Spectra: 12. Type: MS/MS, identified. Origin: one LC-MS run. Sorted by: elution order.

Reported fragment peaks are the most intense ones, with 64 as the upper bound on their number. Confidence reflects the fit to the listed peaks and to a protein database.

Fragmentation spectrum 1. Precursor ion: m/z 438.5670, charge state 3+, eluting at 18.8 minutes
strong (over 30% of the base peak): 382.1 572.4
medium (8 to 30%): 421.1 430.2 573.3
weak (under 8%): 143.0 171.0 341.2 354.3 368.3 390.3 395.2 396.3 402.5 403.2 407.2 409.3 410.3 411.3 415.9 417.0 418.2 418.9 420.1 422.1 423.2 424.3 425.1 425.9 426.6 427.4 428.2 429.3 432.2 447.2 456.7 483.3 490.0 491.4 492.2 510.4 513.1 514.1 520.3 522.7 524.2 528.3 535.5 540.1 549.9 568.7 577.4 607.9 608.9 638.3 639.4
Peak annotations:
409.3 y7++
572.4 y10++ +PND
607.9 y11++ +A
171.0 b2 +VA
143.0 a2
382.1 b4 or y10+++
Peptide call: VAPNDTGHVIYK
Confidence: 98%
Alternatives: none close
Residues the ladder does not order: P3-D5, T6-K12

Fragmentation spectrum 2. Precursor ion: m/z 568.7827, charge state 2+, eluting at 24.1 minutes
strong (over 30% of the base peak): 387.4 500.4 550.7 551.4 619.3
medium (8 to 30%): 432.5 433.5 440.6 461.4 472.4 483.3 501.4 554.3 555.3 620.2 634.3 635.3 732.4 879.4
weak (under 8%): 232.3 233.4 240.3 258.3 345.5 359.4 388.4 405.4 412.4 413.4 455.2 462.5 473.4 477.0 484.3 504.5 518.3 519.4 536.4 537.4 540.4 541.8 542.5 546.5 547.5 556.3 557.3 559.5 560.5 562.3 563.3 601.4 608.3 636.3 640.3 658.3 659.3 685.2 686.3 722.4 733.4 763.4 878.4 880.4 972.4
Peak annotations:
461.4 y5
562.3 y6 +T
619.3 y7 +G
732.4 y8 +I
879.4 y9 +F
440.6 y9++
518.3 b4
601.4 y7-H2O
500.4 b4-H2O
557.3 b5-H2O
658.3 b6-H2O
972.4 b10-H2O
462.5 y5 M+1
501.4 b4-H2O M+1
519.4 b4 M+1
620.2 y7 M+1
880.4 y9 M+1
Peptide call: EQFIGTGDAAK
Confidence: 99%
Alternatives: none close
Residues the ladder does not order: E1-Q2, G7-K11

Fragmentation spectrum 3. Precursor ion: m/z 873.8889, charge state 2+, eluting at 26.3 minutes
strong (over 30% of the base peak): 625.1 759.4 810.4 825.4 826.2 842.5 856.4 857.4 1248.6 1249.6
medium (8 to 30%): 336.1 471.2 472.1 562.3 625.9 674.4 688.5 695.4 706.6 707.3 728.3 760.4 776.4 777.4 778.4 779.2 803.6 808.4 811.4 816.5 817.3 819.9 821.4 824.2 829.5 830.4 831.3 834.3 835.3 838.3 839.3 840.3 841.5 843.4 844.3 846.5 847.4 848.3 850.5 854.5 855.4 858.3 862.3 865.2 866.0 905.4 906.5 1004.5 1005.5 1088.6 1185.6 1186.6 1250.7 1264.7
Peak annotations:
562.3 y5
777.4 y7 +SQ
905.4 y8 +Q
1004.5 y9 +V
1248.6 y11 +PM[Oxidation]
625.1 y11++
706.6 y12++ +Y
336.1 b3 +YGD
842.5 b7
1185.6 b10 +QSQ
471.2 a4
865.2 precursor-H2O++
843.4 b7 M+1
906.5 y8 M+1
1186.6 b10 M+1
Peptide call: YGDYPM[Oxidation]VQSQGQTTR
Confidence: 90%
Alternatives: none close
Residues the ladder does not order: Y1-D3, P5-M6, S9-Q10, G11-R15

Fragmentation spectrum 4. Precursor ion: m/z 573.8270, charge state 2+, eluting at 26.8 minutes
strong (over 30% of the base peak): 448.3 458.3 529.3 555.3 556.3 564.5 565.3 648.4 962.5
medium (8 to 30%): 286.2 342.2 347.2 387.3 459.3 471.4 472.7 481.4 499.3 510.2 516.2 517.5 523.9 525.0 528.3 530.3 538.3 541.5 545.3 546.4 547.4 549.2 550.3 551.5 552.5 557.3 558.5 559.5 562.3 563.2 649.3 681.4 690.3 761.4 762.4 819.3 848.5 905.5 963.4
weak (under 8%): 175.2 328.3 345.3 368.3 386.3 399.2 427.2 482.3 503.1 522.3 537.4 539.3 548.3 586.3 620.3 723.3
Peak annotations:
175.2 y1 +R
347.2 y3 +AT
448.3 y4 +T
547.4 y5 +V
648.4 y6 +T
761.4 y7 +I
848.5 y8 +S
905.5 y9 +G
962.5 y10 +G
517.5 y11++ +A
386.3 b5
499.3 b6 +I
529.3 y5-H2O
368.3 b5-H2O
681.4 b8-H2O
564.5 precursor-H2O++
530.3 y5-H2O M+1
548.3 y5 M+1
649.3 y6 M+1
762.4 y7 M+1
963.4 y10 M+1
Peptide call: LAGGSITVTATR
Confidence: 99%
Alternatives: none close
Residues the ladder does not order: A10-T11

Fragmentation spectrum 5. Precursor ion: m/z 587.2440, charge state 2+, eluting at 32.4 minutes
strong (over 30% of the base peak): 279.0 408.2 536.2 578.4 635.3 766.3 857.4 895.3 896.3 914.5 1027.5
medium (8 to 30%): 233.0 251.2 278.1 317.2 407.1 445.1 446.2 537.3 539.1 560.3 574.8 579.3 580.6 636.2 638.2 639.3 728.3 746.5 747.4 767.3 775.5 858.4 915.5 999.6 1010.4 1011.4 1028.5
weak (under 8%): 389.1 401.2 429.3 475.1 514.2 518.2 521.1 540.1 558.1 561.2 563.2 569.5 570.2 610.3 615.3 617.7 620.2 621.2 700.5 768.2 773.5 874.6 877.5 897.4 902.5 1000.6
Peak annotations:
278.1 y2 +MK
407.1 y3 +E
536.2 y4 +E
635.3 y5 +V
766.3 y6 +M
895.3 y7 +E
1010.4 y8 +D
279.0 b2 +YD
408.2 b3 +E
539.1 b4 +M
638.2 b5 +V
767.3 b6 +E
389.1 y3-H2O
518.2 y4-H2O
877.5 y7-H2O
521.1 b4-H2O
620.2 b5-H2O
621.2 b5-NH3
251.2 a2
578.4 precursor-H2O++
537.3 y4 M+1
540.1 b4 M+1
636.2 y5 M+1
639.3 b5 M+1
768.2 b6 M+1
1011.4 y8 M+1
Peptide call: YDEMVEEMK
Confidence: 99%
Alternatives: none close
Residues the ladder does not order: M8-K9

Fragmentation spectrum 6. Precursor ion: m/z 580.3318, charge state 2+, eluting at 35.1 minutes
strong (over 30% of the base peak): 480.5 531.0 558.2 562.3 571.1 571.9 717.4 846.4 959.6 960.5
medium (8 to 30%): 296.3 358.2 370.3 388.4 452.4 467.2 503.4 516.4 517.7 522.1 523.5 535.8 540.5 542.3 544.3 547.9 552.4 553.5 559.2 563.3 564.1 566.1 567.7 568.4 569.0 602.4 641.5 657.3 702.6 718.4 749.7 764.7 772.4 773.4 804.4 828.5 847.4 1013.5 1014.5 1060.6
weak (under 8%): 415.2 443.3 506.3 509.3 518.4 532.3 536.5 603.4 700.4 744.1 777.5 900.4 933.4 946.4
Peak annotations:
388.4 y3 +KLK
503.4 y4 +D
602.4 y5 +V
717.4 y6 +D
846.4 y7 +E
959.6 y8 +L
480.5 y8++
1060.6 y9 +T
531.0 y9++
443.3 b4
558.2 b5 +D
657.3 b6 +V
772.4 b7 +D
900.4 b8 +K
1013.5 b9 +L
370.3 y3-H2O
700.4 y6-NH3
828.5 y7-H2O
296.3 b3-H2O
415.2 a4
571.1 precursor-H2O++
559.2 b5 M+1
603.4 y5 M+1
718.4 y6 M+1
773.4 b7 M+1
847.4 y7 M+1
960.5 y8 M+1
1014.5 b9 M+1
Peptide call: VTLEDVDKLK
Confidence: 99%
Alternatives: none close
Residues the ladder does not order: none

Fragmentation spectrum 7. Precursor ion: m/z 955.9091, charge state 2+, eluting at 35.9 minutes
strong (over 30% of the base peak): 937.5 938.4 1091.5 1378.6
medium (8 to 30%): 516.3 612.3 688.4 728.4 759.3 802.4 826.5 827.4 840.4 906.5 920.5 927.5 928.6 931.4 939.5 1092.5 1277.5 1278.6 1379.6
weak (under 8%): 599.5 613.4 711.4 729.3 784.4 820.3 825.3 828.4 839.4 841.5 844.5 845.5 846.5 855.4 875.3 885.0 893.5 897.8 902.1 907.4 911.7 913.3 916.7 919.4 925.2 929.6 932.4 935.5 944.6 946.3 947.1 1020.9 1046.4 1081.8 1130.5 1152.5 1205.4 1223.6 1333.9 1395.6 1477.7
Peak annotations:
516.3 y5
688.4 y7 +GD
759.3 y8 +A
931.4 y10 +GD
1091.5 y11 +C[Carbamidomethyl]
1277.5 y12 +W
1378.6 y13 +T
1477.7 y14 +V
826.5 y16++ +SS
920.5 y18++ +MG
820.3 b8
1152.5 b11 +C[Carbamidomethyl]GD
1395.6 b14 +AGD
913.3 y10-H2O
802.4 b8-H2O
1205.4 b12-H2O
932.4 y10 M+1
1092.5 y11 M+1
1278.6 y12 M+1
1379.6 y13 M+1
Peptide call: AMGSSVTWC[Carbamidomethyl]GDAGDAQAAR
Confidence: 99%
Alternatives: none close
Residues the ladder does not order: M2-G3, G10-D11, G13-D14, A15-R19

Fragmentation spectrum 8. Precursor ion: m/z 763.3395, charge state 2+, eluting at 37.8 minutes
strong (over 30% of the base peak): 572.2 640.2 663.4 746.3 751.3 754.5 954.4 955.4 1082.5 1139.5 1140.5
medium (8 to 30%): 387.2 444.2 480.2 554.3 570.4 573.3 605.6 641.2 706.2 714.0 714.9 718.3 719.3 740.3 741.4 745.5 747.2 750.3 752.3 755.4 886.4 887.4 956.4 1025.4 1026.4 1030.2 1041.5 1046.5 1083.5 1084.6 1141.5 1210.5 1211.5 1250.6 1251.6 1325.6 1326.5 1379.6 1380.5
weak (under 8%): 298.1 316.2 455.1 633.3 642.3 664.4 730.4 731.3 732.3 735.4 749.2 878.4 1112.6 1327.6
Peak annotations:
480.2 y4
640.2 y5 +C[Carbamidomethyl]
954.4 y7 +WQ
1025.4 y8 +A
1082.5 y9 +G
1139.5 y10 +G
570.4 y10++
1210.5 y11 +A
1325.6 y12 +D
663.4 y12++
714.0 y13++ +T
316.2 b3 +VTD
387.2 b4 +A
444.2 b5 +G
572.2 b7 +GA
886.4 b9 +WQ
1046.5 b10 +C[Carbamidomethyl]
1250.6 b12 +GF
1379.6 b13 +E
750.3 y6-H2O
751.3 y6-NH3
298.1 b3-H2O
554.3 b7-H2O
740.3 b8-H2O
730.4 a8
754.5 precursor-H2O++
573.3 b7 M+1
641.2 y5 M+1
741.4 b8-H2O M+1
752.3 y6-NH3 M+1
887.4 b9 M+1
955.4 y7 M+1
1026.4 y8 M+1
1083.5 y9 M+1
1140.5 y10 M+1
1211.5 y11 M+1
1251.6 b12 M+1
1326.5 y12 M+1
1380.5 b13 M+1
Peptide call: VTDAGGAWQC[Carbamidomethyl]GFEK
Confidence: 99%
Alternatives: none close
Residues the ladder does not order: W8-Q9, G11-F12

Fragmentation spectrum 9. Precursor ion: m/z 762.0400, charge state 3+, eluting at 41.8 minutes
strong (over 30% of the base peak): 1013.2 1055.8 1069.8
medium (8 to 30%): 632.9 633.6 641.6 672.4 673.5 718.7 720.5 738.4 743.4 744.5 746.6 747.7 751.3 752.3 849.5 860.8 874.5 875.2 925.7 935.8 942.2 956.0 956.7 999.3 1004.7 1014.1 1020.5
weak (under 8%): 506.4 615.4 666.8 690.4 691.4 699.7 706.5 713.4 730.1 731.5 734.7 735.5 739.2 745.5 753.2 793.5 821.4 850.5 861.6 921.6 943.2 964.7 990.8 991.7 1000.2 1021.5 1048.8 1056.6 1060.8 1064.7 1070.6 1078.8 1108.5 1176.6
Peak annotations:
1020.5 y9
1176.6 y10 +R
718.7 y12++ +MQ
1064.7 y18++
720.5 b6
1108.5 b9 +EMQ
632.9 b10++ +R
874.5 b15++
956.0 b16++ +Y
1013.2 b17++ +N
1069.8 b18++ +I
1055.8 y18-H2O++
672.4 b11-H2O++
751.3 b13-H2O++
849.5 b7 or y7-NH3
1021.5 y9 M+1
Peptide call: RGMVFEEMQRPGTPMYNIK
Confidence: 99%
Alternatives: none close
Residues the ladder does not order: G2-E6, M8-Q9, P11-M15

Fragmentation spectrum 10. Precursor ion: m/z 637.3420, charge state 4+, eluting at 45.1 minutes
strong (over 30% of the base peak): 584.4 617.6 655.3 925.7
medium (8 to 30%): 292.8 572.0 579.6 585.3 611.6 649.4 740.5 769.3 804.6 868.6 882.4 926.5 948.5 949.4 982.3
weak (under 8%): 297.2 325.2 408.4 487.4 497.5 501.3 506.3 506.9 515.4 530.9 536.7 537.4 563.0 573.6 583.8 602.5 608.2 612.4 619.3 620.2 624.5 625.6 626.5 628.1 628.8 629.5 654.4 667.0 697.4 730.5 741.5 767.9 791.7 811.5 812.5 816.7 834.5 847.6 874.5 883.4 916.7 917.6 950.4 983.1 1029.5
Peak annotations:
487.4 y4
584.4 y5 +P
292.8 y5++
697.4 y6 +L
811.5 y7 +N
667.0 b14++
740.5 b15++ +F
804.6 b16++ +Q
868.6 b17++ +Q
579.6 b17+++
925.7 b18++ +N
617.6 b18+++
982.3 b19++ +L
655.3 b19+++
585.3 y5 M+1
812.5 y7 M+1
Peptide call: SKDPATGASPLHVAFQQNLPQIAR
Confidence: 99%
Alternatives: none close
Residues the ladder does not order: S1-A14, Q21-R24

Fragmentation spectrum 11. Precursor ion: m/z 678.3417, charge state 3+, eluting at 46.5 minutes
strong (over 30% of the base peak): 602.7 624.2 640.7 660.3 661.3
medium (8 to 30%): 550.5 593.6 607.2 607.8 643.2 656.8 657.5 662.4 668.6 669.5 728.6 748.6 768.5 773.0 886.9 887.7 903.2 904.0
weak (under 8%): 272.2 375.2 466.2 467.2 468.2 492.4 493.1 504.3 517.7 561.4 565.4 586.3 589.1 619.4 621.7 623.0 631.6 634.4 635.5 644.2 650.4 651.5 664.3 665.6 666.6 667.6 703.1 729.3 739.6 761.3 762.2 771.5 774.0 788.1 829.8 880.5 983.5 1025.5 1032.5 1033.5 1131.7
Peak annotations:
561.4 y5
771.5 y7 +PL
983.5 y9 +PD
492.4 y9++
668.6 y12++ +RPV
903.2 y16++
602.7 y16+++
886.9 b16++
657.5 y6-NH3
Peptide call: EVPDAWRPVPDPLPSDSR
Confidence: 90%
Alternatives: none close
Residues the ladder does not order: E1-V2, P3-W6, R7-V9, P10-D11, P12-L13, P14-D16, S17-R18

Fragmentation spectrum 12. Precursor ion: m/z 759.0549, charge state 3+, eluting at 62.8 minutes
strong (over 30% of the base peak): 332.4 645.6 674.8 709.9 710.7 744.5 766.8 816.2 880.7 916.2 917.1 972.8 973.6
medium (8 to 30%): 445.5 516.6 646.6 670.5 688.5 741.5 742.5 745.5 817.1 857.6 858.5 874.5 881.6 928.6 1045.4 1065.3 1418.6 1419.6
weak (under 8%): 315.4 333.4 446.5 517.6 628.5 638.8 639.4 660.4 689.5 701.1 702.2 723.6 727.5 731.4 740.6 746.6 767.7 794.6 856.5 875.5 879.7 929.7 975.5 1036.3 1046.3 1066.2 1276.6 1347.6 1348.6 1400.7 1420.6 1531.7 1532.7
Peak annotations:
332.4 y3 +NAK
445.5 y4 +L
516.6 y5 +A
645.6 y6 +E
744.5 y7 +V
857.6 y8 +L
928.6 y9 +A
794.6 y15++
1045.4 y20++
688.5 b7
874.5 b8 +W
975.5 b9 +T
1276.6 b12 +TAE
1347.6 b13 +A
674.8 b13++
1418.6 b14 +A
709.9 b14++
1531.7 b15 +L
766.8 b15++
816.2 b16++ +V
880.7 b17++ +E
972.8 b19++ +AL
1065.3 b21++ +NA
315.4 y3-NH3
628.5 y6-NH3
727.5 y7-NH3
1036.3 y20-H2O++
670.5 b7-H2O
856.5 b8-H2O
1400.7 b14-H2O
701.1 b14-H2O++
660.4 a7
517.6 y5 M+1
646.6 y6 M+1
689.5 b7 M+1
745.5 y7 M+1
858.5 y8 M+1
875.5 b8 M+1
929.7 y9 M+1
1348.6 b13 M+1
1419.6 b14 M+1
1532.7 b15 M+1
Peptide call: SVGSDEIWTTAEAALVEALNAK
Confidence: 99%
Alternatives: none close
Residues the ladder does not order: S1-V2, G3-I7, T10-E12, N20-A21

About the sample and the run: The sample material stems from Chlamydomonas reinhardtii. Co-fractionation mass spectrometry (CF-MS) of Chlamydomonas reinhardtii native protein extracts, used to find conserved plant protein complexes. Whole-organism extract of strain UTEX 90 was separated by size exclusion and by ion exchange chromatography. An attempted nuclear extract of the cell-wall-less strain UTEX 2337 was separated by size exclusion. Each fraction was analysed by LC-MS/MS. Enzymatic digestion was performed using trypsin. Fragmentation type: CID. Fragments were measured at unit resolution, so match them within 0.5 m/z.